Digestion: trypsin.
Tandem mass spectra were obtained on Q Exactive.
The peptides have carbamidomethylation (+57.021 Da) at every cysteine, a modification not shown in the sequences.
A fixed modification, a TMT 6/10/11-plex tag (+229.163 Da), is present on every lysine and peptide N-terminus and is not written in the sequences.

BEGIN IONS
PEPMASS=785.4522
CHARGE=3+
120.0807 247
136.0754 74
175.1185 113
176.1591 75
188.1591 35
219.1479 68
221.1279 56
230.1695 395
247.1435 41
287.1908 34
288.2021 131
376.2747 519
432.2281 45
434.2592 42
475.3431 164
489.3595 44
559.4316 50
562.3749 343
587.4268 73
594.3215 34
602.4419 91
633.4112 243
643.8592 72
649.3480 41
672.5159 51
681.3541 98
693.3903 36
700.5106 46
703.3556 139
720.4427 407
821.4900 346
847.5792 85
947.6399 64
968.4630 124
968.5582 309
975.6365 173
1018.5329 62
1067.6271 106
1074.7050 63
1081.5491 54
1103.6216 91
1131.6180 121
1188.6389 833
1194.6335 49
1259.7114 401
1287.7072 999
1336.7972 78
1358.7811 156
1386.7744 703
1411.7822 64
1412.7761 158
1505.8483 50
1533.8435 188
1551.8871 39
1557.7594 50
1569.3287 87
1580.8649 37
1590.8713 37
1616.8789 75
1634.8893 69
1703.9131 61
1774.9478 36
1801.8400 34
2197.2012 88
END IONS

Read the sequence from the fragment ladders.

Precursor at m/z 785.4522 and 3+, hence neutral mass 2353.335 Da.

From a start of water plus a proton (19.018), the y ions read from the C-terminal end:
y1 376.2747: +357.2569 = K(+229.16)
y2 475.3431: +99.0684 = V
y3 562.3749: +87.0318 = S
y4 633.4112: +71.0363 = A
y5 720.4427: +87.0315 = S
y6 821.4900: +101.0473 = T
y7 968.5582: +147.0682 = F
y8 1067.6271: +99.0689 = V
y? 1336.7972: +269.1701 = a gap, perhaps L/I + R
Gap between the last y ion and the whole peptide (MH+): 1017.54 = an open gap

Reading from the N-terminal end, the b series starts at a proton (1.007):
b2 432.2281: +431.2208 = a gap, perhaps A + M, or D + S, after taking off the terminal +229.16
b4 703.3556: +271.1275 = a gap, perhaps D + R
b? 1018.5329: +315.1773 = an open gap
b? 1131.6180: +113.0851 = L/I
b? 1188.6389: +57.0209 = G
b? 1287.7072: +99.0683 = V
b? 1386.7744: +99.0672 = V
b? 1533.8435: +147.0691 = F
b? 1634.8893: +101.0458 = T

Reading, N- to C-terminus: [431.2208 Da][271.1275 Da][315.1773 Da]LGVVFTSASVK (unresolved stretches are given as masses). Each L may be isoleucine.

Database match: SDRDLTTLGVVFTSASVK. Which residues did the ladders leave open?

[+229.1629]-SD accounts for the 431.2208 gap (calc. 431.222).
RD accounts for the 271.1275 gap (calc. 271.128).
LTT accounts for the 315.1773 gap (calc. 315.179).
The peptide's calculated mass is 2353.326 Da.

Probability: 0.99
What each peak is:
376.2747  y1
475.3431  y2
562.3749  y3
633.4112  y4
720.4427  y5
821.4900  y6
968.5582  y7
1067.6271  y8
1336.7972  y11
432.2281  b2
703.3556  b4
1018.5329  b7
1131.6180  b8
1188.6389  b9
1287.7072  b10
1386.7744  b11
1533.8435  b12
1634.8893  b13
1616.8789  b13-H2O
1703.9131  b14-H2O
1774.9478  b15-H2O
1103.6216  a8
1259.7114  a10
1358.7811  a11
1505.8483  a12
219.1479  internal VF-CO
247.1435  internal VF
120.0807  immonium F
230.1695  intact tag